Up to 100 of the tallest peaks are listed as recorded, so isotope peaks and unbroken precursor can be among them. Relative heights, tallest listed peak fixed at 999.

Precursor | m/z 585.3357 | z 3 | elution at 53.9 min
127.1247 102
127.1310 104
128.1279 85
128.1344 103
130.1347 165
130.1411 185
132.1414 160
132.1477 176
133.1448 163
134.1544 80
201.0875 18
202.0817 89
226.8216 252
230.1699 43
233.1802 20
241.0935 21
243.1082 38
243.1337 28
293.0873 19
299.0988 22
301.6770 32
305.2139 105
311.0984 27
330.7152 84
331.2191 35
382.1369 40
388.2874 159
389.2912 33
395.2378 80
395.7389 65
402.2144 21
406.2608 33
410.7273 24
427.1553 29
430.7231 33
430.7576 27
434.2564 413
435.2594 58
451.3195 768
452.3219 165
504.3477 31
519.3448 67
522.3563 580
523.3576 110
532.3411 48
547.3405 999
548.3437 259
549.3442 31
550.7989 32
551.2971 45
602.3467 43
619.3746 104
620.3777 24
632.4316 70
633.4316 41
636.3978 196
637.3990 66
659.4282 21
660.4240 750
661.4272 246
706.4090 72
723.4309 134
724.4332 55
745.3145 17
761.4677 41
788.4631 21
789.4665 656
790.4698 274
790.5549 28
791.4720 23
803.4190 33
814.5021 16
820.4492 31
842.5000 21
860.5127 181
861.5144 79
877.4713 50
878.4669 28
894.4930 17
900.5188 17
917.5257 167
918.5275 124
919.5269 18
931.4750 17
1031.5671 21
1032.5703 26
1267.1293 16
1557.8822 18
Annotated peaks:
547.34,b2
451.32,y1
660.42,b3
789.47,b4
522.36,y2
434.26,b1
790.47,b4 M+1
548.34,b2 M+1
661.43,b3 M+1
636.40,y3
130.14,tag reporter
132.15,tag reporter
917.53,b6
130.13,tag reporter
452.32,y1 M+1
133.14,tag reporter
132.14,tag reporter
723.43,y4
918.53,b6 M+1
523.36,y2 M+1
305.21,cleaved tag
127.13,tag reporter
619.37,y3-NH3
128.13,tag reporter
127.12,tag reporter
202.08,NS internal
128.13,tag reporter
134.15,tag reporter
706.41,y4-NH3
632.43,a3
519.34,a2
637.40,y3 M+1
435.26,b1 M+1
724.43,y4 M+1
877.47,y6-NH3
633.43,a3 M+1
761.47,a4
243.11,AGN internal
406.26,a1
820.45,y5-NH3
504.35,y2-H2O
549.34,b2 M+2
243.13,IE internal
878.47,y6-NH3 M+1
1032.57,b7 M+1
620.38,y3-NH3 M+1
410.73,y5-NH3^2
791.47,b4 M+2
1031.57,b7
842.50,b5-H2O
201.09,EA internal
919.53,b6 M+2
894.49,y6
What it could be:
1) [+304.2071]-ELIEAGNSNAK[+304.2071] | 99%
Theoretical neutral mass: 1752.9867 Da; Error: -0.8 ppm; Intensity explained: 83%; Cleavages seen: 10 of 10; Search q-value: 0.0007; Protein: Pyruvate kinase (pykA, Q6MLB5); Organism: Bdellovibrio bacteriovorus; Precursor neutral mass: 1752.985 Da; Stretches of unproven order: none

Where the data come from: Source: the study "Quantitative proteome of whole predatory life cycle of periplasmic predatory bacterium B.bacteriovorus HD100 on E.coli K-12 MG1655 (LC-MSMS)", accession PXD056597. This sample is of Bdellovibrio bacteriovorus HD100 origin. Sample details: strain: HD100 and K-12 MG1655; material: cell pellet; genotype: wild type; medium: Ca/HEPES buffer. Proteolytic enzyme: trypsin. The instrument in this experiment was Orbitrap Fusion Lumos.